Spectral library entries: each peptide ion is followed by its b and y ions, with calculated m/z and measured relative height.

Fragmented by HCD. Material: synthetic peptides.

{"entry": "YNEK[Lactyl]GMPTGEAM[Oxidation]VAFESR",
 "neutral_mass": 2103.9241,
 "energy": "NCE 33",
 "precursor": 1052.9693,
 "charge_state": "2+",
 "mz_values": [175.119,262.151,278.114,391.194,407.156,538.262,607.272,607.280,609.299,655.806,664.294,708.367,795.334,855.403,926.440,1055.483,1112.504,1213.552,1310.604,1441.645,1498.667],
 "intensity_values": [12,21,30,11,21,15,7,7,25,9,12,11,7,5,10,2,12,5,100,6,25],
 "annotation": ["y1","y2","b2","y3","b3","y4","b4","y11 2+","y5","y12 2+","b5","y6","b6","y7","y8","y9","y10","y11","y12","y13","y14"]}

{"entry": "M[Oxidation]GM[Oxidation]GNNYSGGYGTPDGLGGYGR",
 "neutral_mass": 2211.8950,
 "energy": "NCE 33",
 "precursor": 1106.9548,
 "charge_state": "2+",
 "mz_values": [175.119,205.064,232.140,352.100,395.204,409.121,452.225,509.247,523.164,622.331,637.207,679.352,794.379,800.270,887.302,891.432,992.480,1001.345,1049.501,1164.408,1212.564,1269.586,1326.607,1413.639,1576.703,1690.746,1804.789,1861.810],
 "intensity_values": [9,9,11,11,6,3,10,38,5,5,5,82,5,5,1,100,11,1,48,1,14,16,48,56,18,9,2,6],
 "annotation": ["y1","b2","y2","b3","y3","b4","y4","y5","b5","y6","b6","y7","y8","b7","b8","y9","y10","b10","y11","b11","y12","y13","y14","y15","y16","y17","y18","y19"]}

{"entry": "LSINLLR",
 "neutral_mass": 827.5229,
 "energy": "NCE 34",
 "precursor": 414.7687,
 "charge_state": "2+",
 "mz_values": [175.119,201.123,288.203,314.207,358.227,401.287,428.250,515.330,541.334,715.446],
 "intensity_values": [47,3,33,4,1,39,16,2,1,100],
 "annotation": ["y1","b2","y2","b3","y6 2+","y3","b4","y4","b5","y6"]}

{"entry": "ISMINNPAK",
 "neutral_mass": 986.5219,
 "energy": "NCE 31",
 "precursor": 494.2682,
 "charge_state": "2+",
 "mz_values": [147.113,201.123,218.150,315.203,328.690,332.164,394.210,429.246,445.248,543.289,656.373,770.387,787.413,874.445],
 "intensity_values": [12,33,11,32,3,4,3,12,3,40,50,7,70,100],
 "annotation": ["y1","b2","y2","y3","y6 2+","b3","y7 2+","y4","b4","y5","y6","b7","y7","y8"]}

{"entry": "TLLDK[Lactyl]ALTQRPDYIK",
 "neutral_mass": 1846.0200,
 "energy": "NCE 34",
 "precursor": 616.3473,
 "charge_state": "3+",
 "mz_values": [147.113,215.139,260.197,423.260,443.250,602.838,635.340,702.896,760.409,791.441,816.951,919.500,1020.547,1133.631,1204.668],
 "intensity_values": [94,100,20,16,9,15,12,39,39,18,54,9,29,30,26],
 "annotation": ["y1","b2","y2","y3","b4","y10 2+","y5","y11 2+","y12 2+","y6","y13 2+","y7","y8","y9","y10"]}

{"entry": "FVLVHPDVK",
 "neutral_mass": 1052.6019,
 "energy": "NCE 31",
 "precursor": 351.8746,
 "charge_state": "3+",
 "mz_values": [147.113,229.634,246.181,247.144,298.164,347.698,360.228,361.208,404.240,453.774,458.261,595.320,694.388,807.472],
 "intensity_values": [39,7,100,21,38,8,2,11,15,3,73,29,20,6],
 "annotation": ["y1","y4 2+","y2","b2","y5 2+","y6 2+","b3","y3","y7 2+","y8 2+","y4","y5","y6","y7"]}